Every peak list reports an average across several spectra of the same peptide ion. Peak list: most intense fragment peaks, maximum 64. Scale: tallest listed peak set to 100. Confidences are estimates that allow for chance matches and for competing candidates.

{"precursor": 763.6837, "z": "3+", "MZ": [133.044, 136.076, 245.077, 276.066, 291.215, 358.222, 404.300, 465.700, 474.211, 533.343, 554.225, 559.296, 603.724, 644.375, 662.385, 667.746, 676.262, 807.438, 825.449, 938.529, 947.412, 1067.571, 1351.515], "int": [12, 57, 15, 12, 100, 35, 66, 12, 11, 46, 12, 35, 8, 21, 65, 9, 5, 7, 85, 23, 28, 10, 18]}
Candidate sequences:
  (+144.10)-NVSNC(+57.02)NNC(+57.02)DELYEEIK(+144.10) [99%]
PTMs: an iTRAQ 4-plex tag on the N-terminus, carbamidomethylation on C5, carbamidomethylation on C8 and an iTRAQ 4-plex tag on K16
Theoretical neutral mass: 2288.0293 Da
Share of listed intensity explained: 92%
Order not fixed by the main ion series: N1-V2, S3-N4, C5-N7, C8-D9
Fragment annotation: 133.044 is immonium C(cam), 136.076 is immonium Y, 245.077 is internal DE, 276.066 is internal C(+57.02)D, 291.215 is y1, 358.222 is b2, 404.300 is y2, 533.343 is y3, 559.296 is b4, 644.375 is y4-H2O, 662.385 is y4, 807.438 is y5-H2O, 825.449 is y5, 938.529 is y6, 947.412 is b7, 1067.571 is y7, 1351.515 is b10

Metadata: Sample species: Plasmodium falciparum. MS/MS fragmentation: HCD.